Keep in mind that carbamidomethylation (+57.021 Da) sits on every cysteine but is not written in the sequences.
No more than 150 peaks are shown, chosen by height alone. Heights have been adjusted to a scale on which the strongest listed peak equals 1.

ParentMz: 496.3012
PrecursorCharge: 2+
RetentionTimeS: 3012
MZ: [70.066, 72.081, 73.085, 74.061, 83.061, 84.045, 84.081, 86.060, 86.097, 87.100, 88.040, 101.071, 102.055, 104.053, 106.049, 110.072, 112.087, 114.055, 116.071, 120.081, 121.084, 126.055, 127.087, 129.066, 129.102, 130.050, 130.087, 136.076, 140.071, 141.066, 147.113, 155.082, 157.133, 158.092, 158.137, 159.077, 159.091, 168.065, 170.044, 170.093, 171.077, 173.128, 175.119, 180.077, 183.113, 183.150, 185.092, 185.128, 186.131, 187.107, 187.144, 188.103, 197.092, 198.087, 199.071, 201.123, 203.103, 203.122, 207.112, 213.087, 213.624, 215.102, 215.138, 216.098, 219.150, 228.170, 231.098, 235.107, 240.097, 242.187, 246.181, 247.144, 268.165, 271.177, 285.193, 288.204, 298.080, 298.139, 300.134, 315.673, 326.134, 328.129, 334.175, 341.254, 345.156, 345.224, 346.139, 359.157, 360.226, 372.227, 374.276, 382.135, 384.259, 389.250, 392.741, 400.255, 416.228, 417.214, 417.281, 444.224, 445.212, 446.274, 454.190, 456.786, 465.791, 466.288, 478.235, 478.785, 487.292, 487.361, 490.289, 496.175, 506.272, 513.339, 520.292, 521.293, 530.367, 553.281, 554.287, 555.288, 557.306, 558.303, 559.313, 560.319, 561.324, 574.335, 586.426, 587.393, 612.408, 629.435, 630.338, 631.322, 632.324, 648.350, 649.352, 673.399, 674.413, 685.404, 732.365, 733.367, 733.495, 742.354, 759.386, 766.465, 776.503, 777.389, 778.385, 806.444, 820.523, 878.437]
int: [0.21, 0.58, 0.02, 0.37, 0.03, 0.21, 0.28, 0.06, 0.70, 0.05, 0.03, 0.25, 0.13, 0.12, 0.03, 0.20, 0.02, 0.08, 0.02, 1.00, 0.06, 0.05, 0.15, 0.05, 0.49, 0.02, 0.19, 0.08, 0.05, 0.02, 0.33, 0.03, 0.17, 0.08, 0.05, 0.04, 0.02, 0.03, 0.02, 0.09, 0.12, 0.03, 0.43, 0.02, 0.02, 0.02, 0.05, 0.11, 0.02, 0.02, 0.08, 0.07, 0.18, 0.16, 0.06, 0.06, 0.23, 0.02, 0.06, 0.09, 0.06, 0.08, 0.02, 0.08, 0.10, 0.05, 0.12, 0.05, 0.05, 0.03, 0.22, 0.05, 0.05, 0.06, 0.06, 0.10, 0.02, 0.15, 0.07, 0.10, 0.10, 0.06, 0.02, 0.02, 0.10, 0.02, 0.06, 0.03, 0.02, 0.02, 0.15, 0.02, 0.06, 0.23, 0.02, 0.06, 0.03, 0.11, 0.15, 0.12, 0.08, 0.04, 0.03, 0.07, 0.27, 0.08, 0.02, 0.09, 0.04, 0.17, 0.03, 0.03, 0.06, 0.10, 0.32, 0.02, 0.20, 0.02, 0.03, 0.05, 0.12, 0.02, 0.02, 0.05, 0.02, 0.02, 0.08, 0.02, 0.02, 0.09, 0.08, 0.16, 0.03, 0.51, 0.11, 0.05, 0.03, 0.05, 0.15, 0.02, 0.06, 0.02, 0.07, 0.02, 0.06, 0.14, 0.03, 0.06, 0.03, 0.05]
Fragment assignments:
147.11 → y1
246.18 → y2
417.28 → y3
530.37 → y4
629.44 → y5
776.50 → y6
216.10 → b2
129.10 → y1-H2O
130.09 → y1-NH3
228.17 → y2-H2O
400.26 → y3-NH3
513.34 → y4-NH3
612.41 → y5-NH3
198.09 → b2-H2O
199.07 → b2-NH3
345.16 → b3-H2O
346.14 → b3-NH3
444.22 → b4-H2O
445.21 → b4-NH3
557.31 → b5-H2O
101.07 → a1
188.10 → a2
487.29 → prec-H2O++
334.18 → int SFV
360.23 → int FVI
384.26 → int VIK[Carbamyl]
72.08 → imm. V
84.05 → imm. Q-NH3
84.08 → imm. K-NH3
86.10 → imm. L/I
120.08 → imm. F
73.09 → imm. V iso1
87.10 → imm. L/I iso1
121.08 → imm. F iso1
Matches:
* QSFVIK[Carbamyl]VK (probable)
PTMs: carbamylation on K6; Mass error: +1.6 ppm; Matched intensity: 40%; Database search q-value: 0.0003; Protein match: Septin (DPMN_159526, A0A9D4IMX2); Protein positions: 362-369; Species: Dreissena polymorpha

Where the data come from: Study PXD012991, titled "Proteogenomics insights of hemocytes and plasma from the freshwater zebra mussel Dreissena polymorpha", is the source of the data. Species sampled: Dreissena polymorpha. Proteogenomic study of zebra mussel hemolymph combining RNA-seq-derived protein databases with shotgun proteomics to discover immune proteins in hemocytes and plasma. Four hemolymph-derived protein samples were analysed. Digestion of the proteins employed trypsin. Measurements were performed with Q Exactive as the instrument.